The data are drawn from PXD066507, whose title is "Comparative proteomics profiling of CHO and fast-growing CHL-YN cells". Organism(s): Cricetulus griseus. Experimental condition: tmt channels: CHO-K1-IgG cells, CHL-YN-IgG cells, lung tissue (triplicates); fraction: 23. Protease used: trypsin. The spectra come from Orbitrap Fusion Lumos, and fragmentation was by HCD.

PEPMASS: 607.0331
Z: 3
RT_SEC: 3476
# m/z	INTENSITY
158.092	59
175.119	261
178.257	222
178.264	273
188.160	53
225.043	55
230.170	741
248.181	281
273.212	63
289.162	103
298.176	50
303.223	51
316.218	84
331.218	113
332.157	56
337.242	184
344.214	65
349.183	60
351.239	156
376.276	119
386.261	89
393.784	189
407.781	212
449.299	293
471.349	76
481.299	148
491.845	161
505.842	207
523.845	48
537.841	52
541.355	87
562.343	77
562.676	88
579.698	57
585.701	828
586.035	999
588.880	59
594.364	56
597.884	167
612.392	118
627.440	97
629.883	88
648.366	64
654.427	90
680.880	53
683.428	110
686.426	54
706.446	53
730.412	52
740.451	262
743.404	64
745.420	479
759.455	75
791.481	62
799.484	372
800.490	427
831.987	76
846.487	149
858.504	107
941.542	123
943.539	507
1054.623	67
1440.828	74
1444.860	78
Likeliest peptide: (+229.16)-NK(+229.16)LM(+15.99)LPSLVSSR (prob. 99%)
Mods: a TMT 6/10/11-plex tag on the N-terminus, a TMT 6/10/11-plex tag on K2 and oxidation on M4; Share of listed intensity explained: 44%; Cleavages seen: 10 of 11; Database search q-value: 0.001; Precursor neutral mass: 1818.077 Da
Identified fragments: y1-NH3 at 158.09, y1 at 175.12, tag ion at 230.17, a1 at 316.22, y3-NH3 at 332.16, b1 at 344.21, y3 at 349.18, b2 2+ at 351.24, b3 2+ at 407.78, b4 2+ at 481.30, b5 2+ at 537.84, precursor-CH4SO 3+ at 585.70, precursor-CH4SO 3+ M+1 at 586.04, b7 2+ at 629.88, y6 at 648.37, b8 2+ at 686.43, y7 at 745.42, y8 at 858.50, y9-CH4SO at 941.54, y10-CH4SO at 1054.62